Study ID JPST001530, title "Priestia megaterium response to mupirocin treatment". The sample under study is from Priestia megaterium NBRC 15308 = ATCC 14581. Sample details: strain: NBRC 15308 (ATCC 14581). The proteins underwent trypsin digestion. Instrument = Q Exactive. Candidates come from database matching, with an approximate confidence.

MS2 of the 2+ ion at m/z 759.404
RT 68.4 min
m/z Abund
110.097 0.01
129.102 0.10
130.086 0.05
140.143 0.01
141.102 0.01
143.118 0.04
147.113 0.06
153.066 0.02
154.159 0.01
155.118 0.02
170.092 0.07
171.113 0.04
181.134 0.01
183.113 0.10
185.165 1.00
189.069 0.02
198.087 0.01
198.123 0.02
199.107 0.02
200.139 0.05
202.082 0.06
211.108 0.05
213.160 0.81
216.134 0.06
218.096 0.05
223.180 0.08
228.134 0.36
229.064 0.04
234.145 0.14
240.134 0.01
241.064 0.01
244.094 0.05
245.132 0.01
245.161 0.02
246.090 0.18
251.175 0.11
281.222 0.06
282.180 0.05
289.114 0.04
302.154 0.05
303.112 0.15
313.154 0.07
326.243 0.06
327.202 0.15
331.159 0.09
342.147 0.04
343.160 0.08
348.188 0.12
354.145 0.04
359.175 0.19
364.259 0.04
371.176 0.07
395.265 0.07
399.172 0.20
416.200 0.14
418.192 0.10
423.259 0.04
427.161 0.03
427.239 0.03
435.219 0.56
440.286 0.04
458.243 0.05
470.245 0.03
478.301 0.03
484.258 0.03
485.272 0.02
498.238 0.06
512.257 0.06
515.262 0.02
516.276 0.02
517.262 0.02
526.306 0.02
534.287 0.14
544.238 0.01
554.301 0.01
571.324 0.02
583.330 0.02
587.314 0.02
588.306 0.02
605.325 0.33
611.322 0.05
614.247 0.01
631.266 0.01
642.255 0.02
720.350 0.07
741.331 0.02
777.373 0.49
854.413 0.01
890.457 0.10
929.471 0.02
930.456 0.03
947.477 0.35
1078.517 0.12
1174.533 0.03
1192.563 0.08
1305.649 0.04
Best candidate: IVINMGIGDAVSNSK (prob. 0.99)
Theoretical neutral mass: 1516.7919 Da
Backbone bonds with an ion: 13 of 14
Protein: Large ribosomal subunit protein uL5 (rplE, A0A0B6ANK8)
Residues: 34-48
Taxon: Priestia megaterium
Measured neutral mass: 1516.793 Da
Order not shown by the fragments: I1-V2
Peak identities: y1 147.113, y2 234.145, y3 348.188, y4 435.219, y5 534.287, y6 605.325, y7 720.350, y8 777.373, y9 890.457, y10 947.477, y11 1078.517, y12 1192.563, y13 1305.649, b2 213.160, b3 326.243, b4 440.286, b5 571.324, y1-18 129.102, y1-17 130.086, y2-18 216.134, y3-17 331.159, y4-17 418.192, y5-18 516.276, y5-17 517.262, y6-18 587.314, y10-18 929.471, y10-17 930.456, b4-17 423.259, b5-17 554.301, b6-17 611.322, a2 185.165, GI-28 internal 143.118, GI internal 171.113, MG internal 189.069, IN-28 internal 200.139, SN internal 202.082, NM-28 internal 218.096, IN internal 228.134, GDA internal 244.094, NM internal 246.090, SNS internal 289.114, MGI internal 302.154, NMG internal 303.112, VIN internal 327.202, GIGD internal 343.160, INM internal 359.175, VINM internal 458.243